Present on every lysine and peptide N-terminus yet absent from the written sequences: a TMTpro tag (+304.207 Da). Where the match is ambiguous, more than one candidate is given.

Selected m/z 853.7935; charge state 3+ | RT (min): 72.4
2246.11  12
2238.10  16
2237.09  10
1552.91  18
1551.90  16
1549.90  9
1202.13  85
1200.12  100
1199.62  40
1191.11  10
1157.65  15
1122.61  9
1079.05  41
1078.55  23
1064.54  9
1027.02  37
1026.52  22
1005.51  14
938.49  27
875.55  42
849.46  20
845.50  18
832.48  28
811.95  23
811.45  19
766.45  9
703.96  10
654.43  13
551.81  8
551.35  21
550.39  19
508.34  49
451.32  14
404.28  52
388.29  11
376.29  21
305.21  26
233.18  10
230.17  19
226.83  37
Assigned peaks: 305.21 (cleaved tag) | 376.29 (a1+) | 404.28 (b1+) | 451.32 (y1+) | 508.34 (y2+) | 551.35 (b2+) | 551.81 (y7++) | 766.45 (b4+) | 811.45 (y12++) | 811.95 (y12++ iso1) | 849.46 (y5+) | 938.49 (b6+) | 1026.52 (b16++) | 1027.02 (b16++ iso1) | 1078.55 (y17++) | 1079.05 (y17++ iso1) | 1122.61 (b8+)
Assignment: VFSQGDIASFTPRPEDGK [99%]
Mass error: -1.5 ppm; Share of listed intensity explained: 43%; Bonds covered: 9 of 17; Protein match: dITP/XTP pyrophosphatase (Bd2701, Q6MJR8); Taxon: Bdellovibrio bacteriovorus

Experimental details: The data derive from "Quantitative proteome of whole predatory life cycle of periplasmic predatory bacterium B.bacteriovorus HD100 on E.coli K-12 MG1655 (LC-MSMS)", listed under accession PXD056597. Organism of origin: Bdellovibrio bacteriovorus HD100. The proteins underwent trypsin digestion. MS/MS acquired on Orbitrap Fusion Lumos.